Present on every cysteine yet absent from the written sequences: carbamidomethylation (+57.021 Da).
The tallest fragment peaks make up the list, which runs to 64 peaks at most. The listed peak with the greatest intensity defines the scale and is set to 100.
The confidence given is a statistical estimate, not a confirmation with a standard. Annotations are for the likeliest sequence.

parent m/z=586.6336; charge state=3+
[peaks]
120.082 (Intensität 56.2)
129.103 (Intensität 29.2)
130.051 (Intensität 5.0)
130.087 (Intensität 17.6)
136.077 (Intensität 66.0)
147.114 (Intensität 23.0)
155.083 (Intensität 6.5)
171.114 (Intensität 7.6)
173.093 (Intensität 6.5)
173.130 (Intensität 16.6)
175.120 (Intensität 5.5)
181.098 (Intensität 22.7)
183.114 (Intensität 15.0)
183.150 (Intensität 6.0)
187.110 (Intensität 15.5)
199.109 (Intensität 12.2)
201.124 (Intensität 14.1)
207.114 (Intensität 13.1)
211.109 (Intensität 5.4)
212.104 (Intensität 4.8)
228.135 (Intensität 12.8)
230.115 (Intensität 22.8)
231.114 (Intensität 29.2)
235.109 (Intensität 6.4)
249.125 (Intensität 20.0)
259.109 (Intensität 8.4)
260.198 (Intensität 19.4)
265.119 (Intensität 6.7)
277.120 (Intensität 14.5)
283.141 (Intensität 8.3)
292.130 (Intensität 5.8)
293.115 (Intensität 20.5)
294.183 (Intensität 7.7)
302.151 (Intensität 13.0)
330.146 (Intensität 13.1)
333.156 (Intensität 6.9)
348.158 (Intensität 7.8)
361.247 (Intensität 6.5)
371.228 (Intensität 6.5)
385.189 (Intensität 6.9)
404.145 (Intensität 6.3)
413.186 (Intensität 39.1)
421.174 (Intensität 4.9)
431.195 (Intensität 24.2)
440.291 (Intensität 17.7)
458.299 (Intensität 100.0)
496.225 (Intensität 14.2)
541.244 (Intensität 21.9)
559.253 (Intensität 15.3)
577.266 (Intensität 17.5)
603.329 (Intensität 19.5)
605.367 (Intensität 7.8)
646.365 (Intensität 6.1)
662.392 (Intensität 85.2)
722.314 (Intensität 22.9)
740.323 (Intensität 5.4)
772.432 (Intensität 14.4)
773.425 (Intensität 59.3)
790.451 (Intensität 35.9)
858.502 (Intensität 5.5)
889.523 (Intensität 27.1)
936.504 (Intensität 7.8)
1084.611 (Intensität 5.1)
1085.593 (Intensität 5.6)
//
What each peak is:
120.082 → immonium F
129.103 → y1-H2O+
130.087 → y1-NH3+
136.077 → immonium Y
147.114 → y1+
155.083 → internal-AT-H2O
171.114 → internal-PT-CO
173.093 → internal-AT
181.098 → internal-PT-H2O
199.109 → internal-PT
212.104 → internal-TQ-H2O
228.135 → internal-VQ
230.115 → internal-TQ
249.125 → a2+
259.109 → b2-H2O+
260.198 → y2+
265.119 → internal-YE-CO
277.120 → b2+
292.130 → internal-QY
293.115 → internal-YE
294.183 → y5-H2O++
302.151 → internal-GFP
330.146 → b3-H2O+
333.156 → internal-QGF
348.158 → b3+
361.247 → y3+
421.174 → internal-QYE
431.195 → b4-H2O+
440.291 → y4-H2O+
458.299 → y4+
559.253 → b5-H2O+
577.266 → b5+
605.367 → y5+
662.392 → y6+
722.314 → b6-H2O+
740.323 → b6+
773.425 → y7-NH3+
790.451 → y7+
889.523 → y8+
Peptide call: EFATQYEVQGFPTIK 0.99
Chemical formula: C82H120N18O25
Precursor error: +6.7 ppm
Share of listed intensity explained: 74%
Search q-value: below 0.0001
Precursor neutral mass: 1756.879 Da
Residues whose order the peaks leave open: E1-F2, T4-Q5

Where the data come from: Source organism: Arabidopsis thaliana. Conditions of this sample: strain: Col-0; genotype: wild type; material: seedlings (cotyledons); treatment: lincomycin; time: 6 days after sowing; extract: soluble protein fraction. Digestion protease: trypsin. Analysis was carried out on Q Exactive.